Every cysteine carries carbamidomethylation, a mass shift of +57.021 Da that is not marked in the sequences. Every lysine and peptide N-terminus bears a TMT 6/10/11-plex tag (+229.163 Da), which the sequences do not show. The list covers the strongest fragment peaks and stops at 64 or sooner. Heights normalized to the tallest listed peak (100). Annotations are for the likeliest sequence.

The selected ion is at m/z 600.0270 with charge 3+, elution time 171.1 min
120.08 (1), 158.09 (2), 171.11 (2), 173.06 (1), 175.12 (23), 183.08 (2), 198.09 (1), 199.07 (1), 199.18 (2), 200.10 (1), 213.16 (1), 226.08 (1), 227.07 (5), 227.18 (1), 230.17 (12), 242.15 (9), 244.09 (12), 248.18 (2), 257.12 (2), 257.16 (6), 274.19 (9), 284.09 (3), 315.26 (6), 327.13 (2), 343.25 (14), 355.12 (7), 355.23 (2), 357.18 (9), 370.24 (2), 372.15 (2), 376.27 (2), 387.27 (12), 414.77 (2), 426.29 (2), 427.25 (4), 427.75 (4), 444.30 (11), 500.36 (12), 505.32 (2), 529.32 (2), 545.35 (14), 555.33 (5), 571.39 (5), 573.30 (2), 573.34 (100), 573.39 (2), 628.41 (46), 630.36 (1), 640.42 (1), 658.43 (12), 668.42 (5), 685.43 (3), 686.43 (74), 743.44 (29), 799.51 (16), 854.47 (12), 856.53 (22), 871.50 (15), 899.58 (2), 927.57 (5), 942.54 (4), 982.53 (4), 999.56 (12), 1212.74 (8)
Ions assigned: y(1) +R at 175.12, y(2) +V at 274.19, y(3) +L at 387.27, y(4) +L at 500.36, y(5) +A at 571.39, y(6) +G at 628.41, y(7) +D at 743.44, y(8) +Q at 871.50, y(9) +A at 942.54, y(10) +G at 999.56, b(1) +L at 343.25, b(2) +T at 444.30, b(3) +E at 573.34, b(4) +L at 686.43, b(5) +L at 799.51, b(6) +G at 856.53, b(7) +A at 927.57, y(1)-NH3 at 158.09, y(2)-NH3 at 257.16, y(3)-NH3 at 370.24, y(8)-NH3 at 854.47, y(8)-H2O++ at 427.25, y(10)-NH3 at 982.53, b(2)-H2O at 426.29, b(3)-H2O at 555.33, b(4)-H2O at 668.42, a(1) at 315.26, a(3) at 545.35, a(4) at 658.43, a(7) at 899.58, internal-LG at 171.11, internal-DG at 173.06, internal-LL-CO at 199.18, internal-AQ at 200.10, internal-LV at 213.16, internal-LL at 227.18, internal-LGA at 242.15, internal-QD at 244.09, internal-GAQ at 257.12, internal-LLGA at 355.23, internal-DGAL at 357.18, internal-GAQD at 372.15, tag ion at 230.17, y(8)-H2O++ M+1 at 427.75
Ranking:
  LTELLGAQDGALLVR (confidence 99%)
Modifications: only the fixed ones
Formula: C77[13C]4H141N20[15N]O24
Monoisotopic mass: 1797.0563 Da
Precursor mass error: +1.6 ppm
Explained intensity: 91%
Bonds covered: 14 of 14
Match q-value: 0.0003
Source protein: Tumor necrosis factor receptor superfamily member 6B (TNFRSF6B, O95407)
Location: 261-275
Organism: Homo sapiens
Precursor neutral mass: 1797.059 Da

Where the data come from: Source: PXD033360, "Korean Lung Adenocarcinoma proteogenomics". The sample was sourced from Homo sapiens. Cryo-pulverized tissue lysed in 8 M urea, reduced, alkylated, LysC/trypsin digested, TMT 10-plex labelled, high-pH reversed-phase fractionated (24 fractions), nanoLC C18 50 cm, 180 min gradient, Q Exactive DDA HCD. Sample details: material: lung tissue; clinical group: never-smoker lung adenocarcinoma without EGFR or ALK alteration; extract: tryptic peptides, high-pH reversed-phase fraction, global proteome; fraction: 15. The peptides result from digestion with trypsin. Instrument: Q Exactive; fragmentation: HCD.